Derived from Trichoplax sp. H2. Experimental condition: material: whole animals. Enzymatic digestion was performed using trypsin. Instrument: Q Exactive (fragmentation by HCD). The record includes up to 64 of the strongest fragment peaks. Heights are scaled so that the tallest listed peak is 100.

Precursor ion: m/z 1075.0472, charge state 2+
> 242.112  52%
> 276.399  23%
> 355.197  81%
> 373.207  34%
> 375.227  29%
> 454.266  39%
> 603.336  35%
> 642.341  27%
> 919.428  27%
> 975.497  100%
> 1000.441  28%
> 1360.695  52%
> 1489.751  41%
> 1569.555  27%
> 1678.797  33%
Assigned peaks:
375.227: y3 +VEK
603.336: y5 +DL
975.497: y9
1360.695: y13
1489.751: y14 +E
373.207: b4
242.112: b3-H2O
355.197: b4-H2O
454.266: b5-H2O
642.341: b7-H2O
Candidate peptides: {"ATSIVSTEGNTIASDVDLVEK": 0.90}
Calculated mass: 2148.0798 Da
Error: +0.0 ppm
Bonds covered: 6 of 20
From protein: Dolichyl-diphosphooligosaccharide--protein glycosyltransferase subunit 2 (TRIADDRAFT_64329, B3SAA0)
Protein positions: 304-324
Neutral mass: 2148.080 Da